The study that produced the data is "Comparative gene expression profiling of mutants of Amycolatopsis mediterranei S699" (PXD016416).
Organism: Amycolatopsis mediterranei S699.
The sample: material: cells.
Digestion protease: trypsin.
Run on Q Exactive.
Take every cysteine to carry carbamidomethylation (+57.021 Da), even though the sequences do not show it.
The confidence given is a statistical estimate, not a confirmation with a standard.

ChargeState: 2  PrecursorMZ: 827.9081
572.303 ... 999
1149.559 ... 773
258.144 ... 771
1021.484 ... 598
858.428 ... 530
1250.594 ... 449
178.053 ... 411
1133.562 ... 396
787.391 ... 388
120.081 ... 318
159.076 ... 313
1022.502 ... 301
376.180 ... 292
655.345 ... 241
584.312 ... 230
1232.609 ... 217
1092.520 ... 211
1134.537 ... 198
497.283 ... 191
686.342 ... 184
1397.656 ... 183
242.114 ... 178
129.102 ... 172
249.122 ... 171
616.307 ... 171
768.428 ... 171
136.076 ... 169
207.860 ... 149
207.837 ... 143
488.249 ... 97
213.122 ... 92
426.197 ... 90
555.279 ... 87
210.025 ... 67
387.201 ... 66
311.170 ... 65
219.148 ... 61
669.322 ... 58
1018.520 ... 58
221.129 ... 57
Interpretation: TGVFTGAYATNPVNDK
Certainty: 0.99
Not ruled out: nothing close
Modifications: none | Elemental formula: C73H111N19O25 | Error: +1.1 ppm | Explained intensity: 70% | Bonds covered: 11 of 15 | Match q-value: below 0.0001 | Protein: Leucine--tRNA ligase (leuS, A0A9R0P7W3) | Observed mass: 1653.802 Da
Matched peaks: 120.081 imm(F); 129.102 y1-H2O; 136.076 imm(Y); 159.076 b2; 221.129 int(FT-CO); 249.122 int(FT); 258.144 b3; 311.170 int(NPV); 376.180 y3; 387.201 b4-H2O; 426.197 int(PVND); 488.249 b5-H2O; 555.279 y5-NH3; 572.303 y5; 616.307 b7-H2O; 669.322 y6-NH3; 686.342 y6; 787.391 y7; 858.428 y8; 1021.484 y9; 1092.520 y10; 1149.559 y11; 1250.594 y12; 1397.656 y13